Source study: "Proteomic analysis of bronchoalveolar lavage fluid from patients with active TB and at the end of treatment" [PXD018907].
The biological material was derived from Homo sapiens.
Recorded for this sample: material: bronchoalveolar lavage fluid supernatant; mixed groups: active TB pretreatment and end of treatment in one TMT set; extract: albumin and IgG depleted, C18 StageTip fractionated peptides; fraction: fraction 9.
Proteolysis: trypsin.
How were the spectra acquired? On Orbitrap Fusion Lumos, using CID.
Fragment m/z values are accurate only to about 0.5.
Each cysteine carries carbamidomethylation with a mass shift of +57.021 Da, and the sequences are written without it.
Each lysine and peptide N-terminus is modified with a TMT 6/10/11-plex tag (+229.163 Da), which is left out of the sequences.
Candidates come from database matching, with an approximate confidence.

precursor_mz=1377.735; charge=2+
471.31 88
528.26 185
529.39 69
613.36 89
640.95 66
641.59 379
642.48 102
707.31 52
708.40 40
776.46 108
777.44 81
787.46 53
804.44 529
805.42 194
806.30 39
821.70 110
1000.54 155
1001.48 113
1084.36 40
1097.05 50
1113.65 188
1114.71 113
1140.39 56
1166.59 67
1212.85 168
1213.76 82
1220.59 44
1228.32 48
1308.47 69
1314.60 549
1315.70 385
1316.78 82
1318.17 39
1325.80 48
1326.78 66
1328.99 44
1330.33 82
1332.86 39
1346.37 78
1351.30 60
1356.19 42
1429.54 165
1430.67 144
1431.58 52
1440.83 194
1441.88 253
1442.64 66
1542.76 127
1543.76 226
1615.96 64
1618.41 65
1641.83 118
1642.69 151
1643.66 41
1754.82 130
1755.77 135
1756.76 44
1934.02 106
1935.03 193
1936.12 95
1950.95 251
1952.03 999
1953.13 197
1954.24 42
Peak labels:
707.31 → y6
1140.39 → y10
1314.60 → y12 +SS
1429.54 → y13 +D
1542.76 → y14 +I
1641.83 → y15 +V
821.70 → y15(2+)
1754.82 → y16 +L
1950.95 → y18 +PV
471.31 → b2 +QI
528.26 → b3 +G
641.59 → b4 +L
804.44 → b5 +Y
1000.54 → b7 +PV
1113.65 → b8 +L
1212.85 → b9 +V
1325.80 → b10 +I
1440.83 → b11 +D
1934.02 → b16
787.46 → b5-17
613.36 → a4
776.46 → a5
529.39 → b3 M+1
642.48 → b4 M+1
805.42 → b5 M+1
1001.48 → b7 M+1
1114.71 → b8 M+1
1213.76 → b9 M+1
1315.70 → y12 M+1
1430.67 → y13 M+1
1755.77 → y16 M+1
Proposed sequence: QIGLYPVLVIDSSGYVNPNYTGR
Est. probability: 99%
Modifications: only the fixed ones; Molecular formula: C123[13C]4H197N30[15N]O37; Theoretical neutral mass: 2753.4591 Da; Matched intensity: 59%; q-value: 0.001; Protein match: Polymeric immunoglobulin receptor (PIGR, P01833); Position in protein: 168-190; Protein's organism: Homo sapiens